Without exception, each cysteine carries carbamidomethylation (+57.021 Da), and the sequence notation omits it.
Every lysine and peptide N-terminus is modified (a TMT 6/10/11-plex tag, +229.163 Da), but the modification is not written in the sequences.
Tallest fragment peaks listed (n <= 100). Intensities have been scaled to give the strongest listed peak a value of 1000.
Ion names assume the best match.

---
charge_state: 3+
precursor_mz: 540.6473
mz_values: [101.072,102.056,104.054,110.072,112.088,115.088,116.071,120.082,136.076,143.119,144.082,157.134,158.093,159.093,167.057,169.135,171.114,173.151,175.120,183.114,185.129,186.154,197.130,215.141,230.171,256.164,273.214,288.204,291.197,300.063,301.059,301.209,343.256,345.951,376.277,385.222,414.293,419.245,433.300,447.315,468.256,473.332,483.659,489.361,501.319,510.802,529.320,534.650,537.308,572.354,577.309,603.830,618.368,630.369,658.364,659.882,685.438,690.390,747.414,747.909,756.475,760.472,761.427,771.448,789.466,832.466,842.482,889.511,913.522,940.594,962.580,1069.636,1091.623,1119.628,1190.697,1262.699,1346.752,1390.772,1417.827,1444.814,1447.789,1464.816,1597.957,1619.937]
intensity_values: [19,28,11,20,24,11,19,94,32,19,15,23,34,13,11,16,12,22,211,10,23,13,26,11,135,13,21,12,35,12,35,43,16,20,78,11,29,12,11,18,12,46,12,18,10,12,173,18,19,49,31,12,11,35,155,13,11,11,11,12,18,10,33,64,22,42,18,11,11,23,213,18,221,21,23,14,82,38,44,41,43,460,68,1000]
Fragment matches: -
Matches: no peptide assigned
Measured neutral mass: 1618.920 Da

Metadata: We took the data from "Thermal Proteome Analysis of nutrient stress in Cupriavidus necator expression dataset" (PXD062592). Material from Cupriavidus necator H16 was analysed. Sample conditions: strain: H16; material: cells. enzyme=trypsin. MS instrument: Q Exactive. The software merged each recognised isotope cluster into one peak at charge 1.